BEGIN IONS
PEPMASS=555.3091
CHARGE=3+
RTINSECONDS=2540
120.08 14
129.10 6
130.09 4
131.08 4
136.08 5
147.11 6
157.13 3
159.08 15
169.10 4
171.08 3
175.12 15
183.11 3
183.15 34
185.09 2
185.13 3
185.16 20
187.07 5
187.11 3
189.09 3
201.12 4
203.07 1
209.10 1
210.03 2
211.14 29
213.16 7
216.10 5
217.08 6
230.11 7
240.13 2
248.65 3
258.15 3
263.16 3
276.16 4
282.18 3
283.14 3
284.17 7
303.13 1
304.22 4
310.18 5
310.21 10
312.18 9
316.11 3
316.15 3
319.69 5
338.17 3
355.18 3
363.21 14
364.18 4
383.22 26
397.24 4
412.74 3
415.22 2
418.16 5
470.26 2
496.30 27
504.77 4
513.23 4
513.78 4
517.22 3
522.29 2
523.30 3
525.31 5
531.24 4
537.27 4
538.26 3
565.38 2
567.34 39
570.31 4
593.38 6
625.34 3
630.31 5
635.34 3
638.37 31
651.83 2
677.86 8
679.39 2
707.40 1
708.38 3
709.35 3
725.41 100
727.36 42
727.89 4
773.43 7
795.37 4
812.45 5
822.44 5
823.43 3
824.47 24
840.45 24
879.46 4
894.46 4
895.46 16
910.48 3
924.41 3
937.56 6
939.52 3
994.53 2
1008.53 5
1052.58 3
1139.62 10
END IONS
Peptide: PLVSQSDLVSAAIAHR
How sure: 0.99
Elemental formula: C72H122N22O23
Theoretical neutral mass: 1662.9053 Da
Intensity explained: 75%
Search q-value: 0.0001
Order not shown by the fragments: P1-L2
What each peak is: 175.12 y1 | 312.18 y2 | 383.22 y3 | 496.30 y4 | 248.65 y4(2+) | 567.34 y5 | 284.17 y5(2+) | 638.37 y6 | 319.69 y6(2+) | 725.41 y7 | 363.21 y7(2+) | 824.47 y8 | 412.74 y8(2+) | 937.56 y9 | 1052.58 y10 | 1139.62 y11 | 677.86 y13(2+) | 211.14 b2 | 310.21 b3 | 397.24 b4 | 525.31 b5 | 727.36 b7 | 840.45 b8 | 939.52 b9 | 707.40 y7-H2O | 708.38 y7-NH3 | 625.34 y12-H2O(2+) | 709.35 b7-H2O | 822.44 b8-H2O | 1008.53 b10-H2O | 183.15 a2 | 812.45 a8 | 131.08 int SA-CO | 157.13 int AI-CO | 159.08 int SA | 169.10 int VS-H2O | 185.13 int AI | 185.16 int LV-CO | 187.11 int VS | 203.07 int SD | 209.10 int AH | 213.16 int LV | 216.10 int SQ | 230.11 int SAA | 240.13 int VSA-H2O | 258.15 int VSA | 303.13 int SQS | 316.15 int SDL | 415.22 int SDLV | 418.16 int SQSD

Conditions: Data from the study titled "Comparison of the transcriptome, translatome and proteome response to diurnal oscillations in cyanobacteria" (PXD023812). organism=Synechocystis sp. PCC 6803 substr. GT-I. Experimental condition: strain: PCC 6803 substrain GT-I; material: cells; medium: BG-11; setting: turbidostat photobioreactor, artificial day-night light regime, 7% CO2. The peptides result from digestion with trypsin. Setup: Q Exactive HF, HCD.